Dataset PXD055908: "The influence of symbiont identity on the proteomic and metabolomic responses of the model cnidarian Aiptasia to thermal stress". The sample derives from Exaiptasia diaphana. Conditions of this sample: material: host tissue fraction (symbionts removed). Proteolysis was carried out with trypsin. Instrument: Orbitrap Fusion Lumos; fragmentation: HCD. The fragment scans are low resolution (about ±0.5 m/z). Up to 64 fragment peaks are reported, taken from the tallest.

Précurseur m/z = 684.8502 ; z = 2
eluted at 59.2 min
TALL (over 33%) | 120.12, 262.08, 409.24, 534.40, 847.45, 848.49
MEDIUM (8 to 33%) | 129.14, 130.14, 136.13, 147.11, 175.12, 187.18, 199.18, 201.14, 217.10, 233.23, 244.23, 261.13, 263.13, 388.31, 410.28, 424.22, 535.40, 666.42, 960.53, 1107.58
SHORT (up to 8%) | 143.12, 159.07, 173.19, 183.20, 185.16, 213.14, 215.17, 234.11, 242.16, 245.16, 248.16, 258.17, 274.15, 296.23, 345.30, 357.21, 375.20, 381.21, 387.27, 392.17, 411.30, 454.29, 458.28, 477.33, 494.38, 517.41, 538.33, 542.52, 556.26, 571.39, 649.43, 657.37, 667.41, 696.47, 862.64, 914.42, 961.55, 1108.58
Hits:
* FNFIPTDPYVR: confident, 99%
PTMs: none
Formula: C66H93N15O17
Calculated monoisotopic mass: 1367.6874 Da
Mass error: -1.1 ppm
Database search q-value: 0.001
Protein match: Uncharacterized protein (A0A913YHD2)
Residues: 1596-1606
Organism: Exaiptasia diaphana
Observed mass: 1367.686 Da
Fragment assignments: 136.13 imm. Y, 175.12 y1, 244.23 b2-H2O, 262.08 b2, 274.15 y2, 381.21 a3, 392.17 b3-NH3, 409.24 b3, 410.28 b3 isotope, 424.22 y7 2+, 494.38 a4, 534.40 y4, 535.40 y4 isotope, 649.43 y5, 847.45 y7, 848.49 y7 isotope, 914.42 b8-H2O, 960.53 y8, 961.55 y8 isotope, 1107.58 y9, 1108.58 y9 isotope